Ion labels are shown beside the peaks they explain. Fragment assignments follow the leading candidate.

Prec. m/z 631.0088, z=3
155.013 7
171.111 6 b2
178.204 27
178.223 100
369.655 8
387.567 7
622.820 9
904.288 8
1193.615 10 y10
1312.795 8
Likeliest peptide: AVTIAK[+114.0429]QANC[+57.0215]PLYVTK
Reliability: weak
Alternative assignments: AVTIAKQANC[+57.0215]PLYVTK[+114.0429] (very weak)
The doubt is over which residue is modified.

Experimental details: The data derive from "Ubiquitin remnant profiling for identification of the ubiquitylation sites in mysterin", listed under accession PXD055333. Material from Homo sapiens was analysed. The enzyme used for digestion was trypsin. The instrument in this experiment was Orbitrap Fusion Lumos; ions were fragmented by HCD.